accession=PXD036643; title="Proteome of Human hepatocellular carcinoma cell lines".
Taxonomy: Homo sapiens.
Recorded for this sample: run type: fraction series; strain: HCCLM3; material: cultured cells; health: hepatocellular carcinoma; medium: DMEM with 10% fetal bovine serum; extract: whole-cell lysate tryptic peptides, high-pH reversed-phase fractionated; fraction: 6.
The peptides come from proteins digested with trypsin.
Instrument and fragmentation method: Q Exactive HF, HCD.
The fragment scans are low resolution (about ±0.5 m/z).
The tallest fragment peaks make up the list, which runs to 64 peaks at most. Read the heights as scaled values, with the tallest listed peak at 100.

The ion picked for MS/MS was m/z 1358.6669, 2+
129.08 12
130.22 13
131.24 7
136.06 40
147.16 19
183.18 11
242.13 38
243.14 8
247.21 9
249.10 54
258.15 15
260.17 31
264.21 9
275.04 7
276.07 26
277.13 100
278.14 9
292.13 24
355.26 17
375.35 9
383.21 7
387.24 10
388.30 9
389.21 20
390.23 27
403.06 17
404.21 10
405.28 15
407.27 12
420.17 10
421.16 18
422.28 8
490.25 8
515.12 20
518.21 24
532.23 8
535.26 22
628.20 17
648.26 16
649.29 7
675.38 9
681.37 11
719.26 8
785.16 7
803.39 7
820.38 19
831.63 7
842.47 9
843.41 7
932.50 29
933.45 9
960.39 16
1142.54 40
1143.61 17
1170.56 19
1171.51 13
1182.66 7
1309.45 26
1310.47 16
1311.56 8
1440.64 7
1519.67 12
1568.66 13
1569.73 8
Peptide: YLLQYQEPIPC[Carbamidomethyl]EQLVTALC[Carbamidomethyl]DIK + a sodium ion in place of a proton (+21.982 Da) (site open)
Probability correct: 90%
Protein match: Proteasome subunit alpha type-4 (PSMA4, P25789)
Annotated peaks: 147.16 is y1, 260.17 is y2, 375.35 is y3, 535.26 is y4, 648.26 is y5, 719.26 is y6, 820.38 is y7, 1568.66 is y13, 785.16 is y13++, 277.13 is b2, 390.23 is b3, 681.37 is b5, 129.08 is y1-H2O, 242.13 is y2-H2O, 803.39 is y7-NH3, 1142.54 is y10-H2O, 249.10 is a2, 490.25 is a4, 518.21 is b4 or y4-NH3, 649.29 is y5 iso1, 1569.73 is y13 iso1